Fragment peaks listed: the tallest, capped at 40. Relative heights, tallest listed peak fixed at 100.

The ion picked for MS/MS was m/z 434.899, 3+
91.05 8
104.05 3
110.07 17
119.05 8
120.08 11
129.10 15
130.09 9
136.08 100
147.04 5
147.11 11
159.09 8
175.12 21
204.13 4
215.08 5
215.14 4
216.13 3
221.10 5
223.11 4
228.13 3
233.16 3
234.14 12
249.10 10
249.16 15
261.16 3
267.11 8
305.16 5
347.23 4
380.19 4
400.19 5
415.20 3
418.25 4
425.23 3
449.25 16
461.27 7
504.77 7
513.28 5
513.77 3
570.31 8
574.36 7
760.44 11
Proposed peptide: YLEHWLNLSK (99%)
Theoretical neutral mass: 1301.6768 Da
Cleavages seen: 9 of 9
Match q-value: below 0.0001
Source protein: phosphoenolpyruvate carboxykinase (GTP) (NEMVEDRAFT_v1g166166, A7S416)
Order not shown by the fragments: none
Fragment annotation: 136.08 (imm Y) | 110.07 (imm H) | 449.25 (y7^2+) | 129.10 (y1-H2O) | 249.16 (a2) | 234.14 (y2) | 147.11 (y1) | 760.44 (y6) | 249.10 (internal EH-H2O) | 130.09 (y1-NH3) | 267.11 (internal EH) | 159.09 (imm W) | 570.31 (y9^2+) | 504.77 (y8-H2O^2+) | 461.27 (y4) | 574.36 (y5) | 380.19 (internal LEH) | 347.23 (y3) | 228.13 (internal LN) | 216.13 (y2-H2O) | 513.77 (y8^2+)

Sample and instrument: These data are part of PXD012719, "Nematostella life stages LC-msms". Source species: Nematostella vectensis. Digestion protease: trypsin. Instrument: Q Exactive, HCD.